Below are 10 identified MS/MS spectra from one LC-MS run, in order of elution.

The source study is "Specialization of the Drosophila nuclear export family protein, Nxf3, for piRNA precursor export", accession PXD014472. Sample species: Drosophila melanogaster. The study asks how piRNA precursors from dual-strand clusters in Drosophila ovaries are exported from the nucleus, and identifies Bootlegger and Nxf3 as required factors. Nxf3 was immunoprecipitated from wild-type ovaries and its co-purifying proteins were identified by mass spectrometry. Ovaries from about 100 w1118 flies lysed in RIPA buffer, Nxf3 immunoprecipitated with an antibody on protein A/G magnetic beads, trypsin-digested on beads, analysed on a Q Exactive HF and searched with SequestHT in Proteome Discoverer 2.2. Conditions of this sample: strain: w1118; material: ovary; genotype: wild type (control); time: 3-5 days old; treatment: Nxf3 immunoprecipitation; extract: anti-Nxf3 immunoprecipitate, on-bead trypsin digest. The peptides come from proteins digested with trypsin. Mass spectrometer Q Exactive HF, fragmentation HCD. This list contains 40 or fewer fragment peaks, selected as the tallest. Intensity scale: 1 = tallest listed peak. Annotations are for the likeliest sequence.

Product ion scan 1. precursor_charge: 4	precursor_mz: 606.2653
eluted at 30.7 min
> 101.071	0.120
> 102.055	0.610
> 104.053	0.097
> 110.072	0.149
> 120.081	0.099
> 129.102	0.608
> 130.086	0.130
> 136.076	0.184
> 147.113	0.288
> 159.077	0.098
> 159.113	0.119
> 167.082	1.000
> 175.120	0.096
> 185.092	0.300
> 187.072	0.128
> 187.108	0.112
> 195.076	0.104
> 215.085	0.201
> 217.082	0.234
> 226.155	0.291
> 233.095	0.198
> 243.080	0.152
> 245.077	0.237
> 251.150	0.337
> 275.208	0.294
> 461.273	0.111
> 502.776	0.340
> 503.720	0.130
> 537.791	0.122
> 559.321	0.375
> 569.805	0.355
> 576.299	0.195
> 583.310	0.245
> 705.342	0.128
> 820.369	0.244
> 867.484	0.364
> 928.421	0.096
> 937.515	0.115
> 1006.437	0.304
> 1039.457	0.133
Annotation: 147.113 y1, 275.208 y2, 461.273 y4, 576.299 y5, 705.342 y6, 820.369 y7, 1006.437 y9, 503.720 y9²⁺, 129.102 y1-H2O, 130.086 y1-NH3, 187.108 y3-NH3²⁺, 243.080 b2-H2O, 102.055 a1, 233.095 a2, 583.310 int(PKIED), 104.053 imm. M
Peptide matches:
* EMETDEPKIEDVGEDEDADKK - 90%

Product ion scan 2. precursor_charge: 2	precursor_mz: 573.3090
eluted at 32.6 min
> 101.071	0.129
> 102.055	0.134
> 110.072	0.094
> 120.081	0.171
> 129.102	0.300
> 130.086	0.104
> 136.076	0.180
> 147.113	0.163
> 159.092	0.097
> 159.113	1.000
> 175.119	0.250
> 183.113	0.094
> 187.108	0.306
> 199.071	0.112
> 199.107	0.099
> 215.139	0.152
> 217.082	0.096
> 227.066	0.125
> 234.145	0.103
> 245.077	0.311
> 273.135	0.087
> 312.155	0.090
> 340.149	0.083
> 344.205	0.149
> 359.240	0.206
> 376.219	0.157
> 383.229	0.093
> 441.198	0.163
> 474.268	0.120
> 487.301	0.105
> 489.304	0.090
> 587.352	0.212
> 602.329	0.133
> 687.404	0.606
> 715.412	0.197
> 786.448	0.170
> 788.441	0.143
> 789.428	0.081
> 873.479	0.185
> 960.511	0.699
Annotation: 147.113 y1, 234.145 y2, 376.219 y4, 489.304 y5, 687.404 y7, 344.205 y7²⁺, 245.077 b2, 129.102 y1-H2O, 130.086 y1-NH3, 227.066 b2-H2O, 340.149 b3-H2O, 441.198 b4-H2O, 102.055 a1, 217.082 a2, 383.229 int(PTIA)
Peptide matches:
* EDLTPTIAASK - 99%

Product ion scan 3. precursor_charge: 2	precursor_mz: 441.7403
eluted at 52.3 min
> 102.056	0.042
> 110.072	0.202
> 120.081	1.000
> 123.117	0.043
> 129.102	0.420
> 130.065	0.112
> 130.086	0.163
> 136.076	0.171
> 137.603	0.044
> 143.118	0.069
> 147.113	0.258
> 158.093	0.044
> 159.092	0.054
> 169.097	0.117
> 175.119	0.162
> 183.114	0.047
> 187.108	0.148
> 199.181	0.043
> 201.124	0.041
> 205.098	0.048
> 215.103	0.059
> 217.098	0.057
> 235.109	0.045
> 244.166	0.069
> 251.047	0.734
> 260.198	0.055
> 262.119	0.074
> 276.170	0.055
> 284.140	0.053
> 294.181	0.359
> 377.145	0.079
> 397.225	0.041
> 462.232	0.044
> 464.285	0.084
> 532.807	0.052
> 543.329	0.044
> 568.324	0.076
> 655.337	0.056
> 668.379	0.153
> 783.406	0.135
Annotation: 147.113 y1, 294.181 y2, 464.285 y4, 668.379 y6, 783.406 y7, 215.103 b2, 129.102 y1-H2O, 130.086 y1-NH3, 276.170 y2-H2O, 187.108 a2, 205.098 int(GF), 262.119 int(GFG), 377.145 int(DGFG), 120.081 imm. F
Peptide matches:
* VDGFGLFK - 99%

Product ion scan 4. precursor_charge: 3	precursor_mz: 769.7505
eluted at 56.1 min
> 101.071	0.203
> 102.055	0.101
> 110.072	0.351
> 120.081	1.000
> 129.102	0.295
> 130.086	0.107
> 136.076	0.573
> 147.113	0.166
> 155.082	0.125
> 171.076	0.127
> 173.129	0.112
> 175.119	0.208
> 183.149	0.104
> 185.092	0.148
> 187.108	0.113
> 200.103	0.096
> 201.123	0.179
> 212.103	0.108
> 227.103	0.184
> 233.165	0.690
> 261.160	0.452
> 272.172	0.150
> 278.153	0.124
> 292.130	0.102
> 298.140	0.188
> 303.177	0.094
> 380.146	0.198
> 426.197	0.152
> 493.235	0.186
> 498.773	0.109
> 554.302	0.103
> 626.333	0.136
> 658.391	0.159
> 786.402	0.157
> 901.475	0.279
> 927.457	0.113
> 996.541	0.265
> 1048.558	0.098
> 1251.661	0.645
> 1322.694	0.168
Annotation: 175.119 y1, 786.402 y6, 996.541 y8, 498.773 y8²⁺, 1251.661 y11, 626.333 y11²⁺, 1322.694 y12, 261.160 b2, 233.165 a2, 155.082 int(PG), 185.092 int(SP), 187.108 int(VS), 200.103 int(AQ), 227.103 int(PE), 298.140 int(PEA), 426.197 int(PEAQ), 101.071 imm. Q, 102.055 imm. E, 110.072 imm. H, 120.081 imm. F
Peptide matches:
* FIVSPEAQLAPGTPLNVNHFR - 90%

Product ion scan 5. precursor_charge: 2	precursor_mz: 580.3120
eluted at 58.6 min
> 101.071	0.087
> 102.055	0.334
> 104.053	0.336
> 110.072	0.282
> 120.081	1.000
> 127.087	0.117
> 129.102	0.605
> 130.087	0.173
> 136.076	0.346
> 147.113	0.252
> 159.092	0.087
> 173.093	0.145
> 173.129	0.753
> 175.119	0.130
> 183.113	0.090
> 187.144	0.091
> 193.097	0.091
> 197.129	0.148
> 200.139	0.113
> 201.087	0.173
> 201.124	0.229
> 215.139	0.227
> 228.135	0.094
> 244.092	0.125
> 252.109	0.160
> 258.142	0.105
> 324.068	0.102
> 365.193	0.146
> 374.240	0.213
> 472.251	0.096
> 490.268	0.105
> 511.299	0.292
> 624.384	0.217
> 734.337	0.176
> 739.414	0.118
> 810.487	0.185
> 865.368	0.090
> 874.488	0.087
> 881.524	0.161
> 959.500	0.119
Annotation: 147.113 y1, 739.414 y6, 959.500 y8, 201.124 b2, 258.142 b3, 129.102 y1-H2O, 130.087 y1-NH3, 183.113 b2-H2O, 173.129 a2, 101.071 imm. Q, 120.081 imm. F, 136.076 imm. Y
Peptide matches:
* SLGYGFIQFK - 90%

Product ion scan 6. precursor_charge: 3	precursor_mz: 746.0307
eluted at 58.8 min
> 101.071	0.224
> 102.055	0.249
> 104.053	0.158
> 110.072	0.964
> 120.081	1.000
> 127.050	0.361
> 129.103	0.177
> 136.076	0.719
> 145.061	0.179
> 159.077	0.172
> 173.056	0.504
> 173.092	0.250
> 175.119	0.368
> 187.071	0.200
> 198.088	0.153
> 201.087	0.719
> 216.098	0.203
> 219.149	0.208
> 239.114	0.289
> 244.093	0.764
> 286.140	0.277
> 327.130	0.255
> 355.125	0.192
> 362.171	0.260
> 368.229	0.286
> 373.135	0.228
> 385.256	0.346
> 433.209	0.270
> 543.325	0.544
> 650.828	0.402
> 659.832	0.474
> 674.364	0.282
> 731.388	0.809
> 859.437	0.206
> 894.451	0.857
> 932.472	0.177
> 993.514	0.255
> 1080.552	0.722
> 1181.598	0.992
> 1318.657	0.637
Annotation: 175.119 y1, 385.256 y3, 543.325 y5, 674.364 y6, 731.388 y7, 894.451 y8, 993.514 y9, 1080.552 y10, 1181.598 y11, 1318.657 y12, 659.832 y12²⁺, 932.472 y17²⁺, 173.056 b2, 244.093 b3, 373.135 b4, 368.229 y3-NH3, 650.828 y12-H2O²⁺, 355.125 b4-H2O, 145.061 a2, 216.098 a3, 159.077 int(GT), 173.092 int(AE-CO), 187.071 int(DA), 201.087 int(AE), 239.114 int(HT), 286.140 int(VDA), 362.171 int(FVD), 433.209 int(FVDA), 102.055 imm. E, 104.053 imm. M, 110.072 imm. H, 120.081 imm. F, 136.076 imm. Y
Peptide matches:
* GDAEFVDAIHTSVYGMGTPIR - 99%

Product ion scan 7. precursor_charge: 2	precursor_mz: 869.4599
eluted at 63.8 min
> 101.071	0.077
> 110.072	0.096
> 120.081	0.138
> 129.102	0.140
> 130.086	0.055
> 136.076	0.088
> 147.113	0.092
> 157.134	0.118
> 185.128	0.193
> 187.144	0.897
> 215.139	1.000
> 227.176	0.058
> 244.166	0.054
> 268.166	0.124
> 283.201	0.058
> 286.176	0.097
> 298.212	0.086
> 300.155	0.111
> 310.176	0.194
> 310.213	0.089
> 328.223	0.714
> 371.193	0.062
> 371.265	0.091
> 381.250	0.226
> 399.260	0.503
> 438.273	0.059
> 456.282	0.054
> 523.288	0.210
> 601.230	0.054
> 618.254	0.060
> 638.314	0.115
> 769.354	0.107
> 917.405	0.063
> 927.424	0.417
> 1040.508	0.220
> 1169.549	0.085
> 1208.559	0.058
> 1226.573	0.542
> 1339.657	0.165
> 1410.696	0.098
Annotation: 147.113 y1, 310.176 y2, 523.288 y4, 638.314 y5, 769.354 y6, 927.424 y8, 1040.508 y9, 1169.549 y10, 1226.573 y11, 1339.657 y12, 1410.696 y13, 215.139 b2, 328.223 b3, 399.260 b4, 129.102 y1-H2O, 130.086 y1-NH3, 1208.559 y11-H2O, 310.213 b3-H2O, 381.250 b4-H2O, 187.144 a2, 371.265 a4, 157.134 int(LA-CO), 185.128 int(LA), 227.176 int(IL), 298.212 int(ILA), 300.155 int(IGE), 371.193 int(AIGE), 136.076 imm. Y
Peptide matches:
* TILAIGELGTMDNVYK - 99%

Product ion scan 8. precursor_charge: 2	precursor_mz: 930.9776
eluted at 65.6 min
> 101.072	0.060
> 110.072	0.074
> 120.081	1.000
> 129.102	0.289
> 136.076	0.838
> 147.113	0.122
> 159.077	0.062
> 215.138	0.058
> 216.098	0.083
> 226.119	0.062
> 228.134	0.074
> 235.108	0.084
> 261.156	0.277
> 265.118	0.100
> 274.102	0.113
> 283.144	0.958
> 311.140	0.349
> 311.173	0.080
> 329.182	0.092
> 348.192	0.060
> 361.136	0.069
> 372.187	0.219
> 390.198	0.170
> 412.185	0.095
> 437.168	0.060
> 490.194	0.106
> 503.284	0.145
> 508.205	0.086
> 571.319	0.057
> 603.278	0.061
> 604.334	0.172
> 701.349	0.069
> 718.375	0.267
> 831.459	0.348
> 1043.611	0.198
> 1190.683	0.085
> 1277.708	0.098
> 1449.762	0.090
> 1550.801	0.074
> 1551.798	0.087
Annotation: 147.113 y1, 261.156 y2, 390.198 y3, 503.284 y4, 604.334 y5, 718.375 y6, 831.459 y7, 1043.611 y9, 1190.683 y10, 1277.708 y11, 1449.762 y13, 1550.801 y14, 311.140 b2, 412.185 b3, 129.102 y1-H2O, 372.187 y3-H2O, 701.349 y6-NH3, 283.144 a2, 159.077 int(TG), 215.138 int(TI), 216.098 int(NT), 228.134 int(LN), 235.108 int(SF), 265.118 int(YT), 274.102 int(TGD), 311.173 int(LNT-H2O), 329.182 int(LNT), 348.192 int(SFI), 361.136 int(TGDS), 437.168 int(YTGD), 120.081 imm. F, 136.076 imm. Y, 1551.798 y14+i
Peptide matches:
* FYTGDSFIVLNTIENK - 99%

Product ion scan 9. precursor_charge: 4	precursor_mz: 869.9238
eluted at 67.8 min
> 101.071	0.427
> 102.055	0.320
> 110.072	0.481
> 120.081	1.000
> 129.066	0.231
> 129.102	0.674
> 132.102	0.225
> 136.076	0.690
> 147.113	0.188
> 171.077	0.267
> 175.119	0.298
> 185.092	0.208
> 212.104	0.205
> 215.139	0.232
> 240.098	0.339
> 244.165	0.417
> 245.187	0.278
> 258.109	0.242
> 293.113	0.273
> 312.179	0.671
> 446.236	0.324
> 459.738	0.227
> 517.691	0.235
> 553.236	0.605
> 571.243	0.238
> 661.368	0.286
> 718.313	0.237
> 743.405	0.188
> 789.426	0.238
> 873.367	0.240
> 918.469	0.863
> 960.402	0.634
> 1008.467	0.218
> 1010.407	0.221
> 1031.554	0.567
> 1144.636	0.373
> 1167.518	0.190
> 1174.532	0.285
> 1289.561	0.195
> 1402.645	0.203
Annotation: 175.119 y1, 312.179 y2, 873.367 y7, 960.402 y8, 1174.532 y10, 1289.561 y11, 1402.645 y12, 661.368 b5, 789.426 b6, 918.469 b7, 459.738 b7²⁺, 1031.554 b8, 1144.636 b9, 215.139 int(TI), 240.098 int(QE-H2O), 258.109 int(QE), 293.113 int(EY), 101.071 imm. Q, 102.055 imm. E, 110.072 imm. H, 136.076 imm. Y
Peptide matches:
* IREYVQELIGNEQQMGSVLDTISSTEEDHR - 90%

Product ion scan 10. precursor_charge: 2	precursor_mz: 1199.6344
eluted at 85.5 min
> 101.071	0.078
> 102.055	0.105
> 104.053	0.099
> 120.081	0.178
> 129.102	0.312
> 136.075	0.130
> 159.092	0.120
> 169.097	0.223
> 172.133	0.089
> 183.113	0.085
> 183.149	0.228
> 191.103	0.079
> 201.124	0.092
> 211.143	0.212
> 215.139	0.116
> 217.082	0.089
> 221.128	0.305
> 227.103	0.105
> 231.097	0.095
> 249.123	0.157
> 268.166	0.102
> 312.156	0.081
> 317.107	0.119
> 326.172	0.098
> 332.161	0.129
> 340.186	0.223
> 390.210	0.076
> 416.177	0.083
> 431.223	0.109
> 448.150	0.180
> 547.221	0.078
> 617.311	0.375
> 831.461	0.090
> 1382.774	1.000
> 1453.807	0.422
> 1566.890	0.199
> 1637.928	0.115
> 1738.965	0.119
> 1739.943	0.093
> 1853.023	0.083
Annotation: 390.210 y3, 831.461 y7, 1382.774 y12, 1453.807 y13, 1566.890 y14, 1637.928 y15, 1738.965 y16, 448.150 b4, 547.221 b5, 317.107 int(SND), 416.177 int(SNDV), 101.071 imm. Q, 104.053 imm. M
Peptide matches:
* MSNDVLTALAPLNQVSQLLQSR - 90%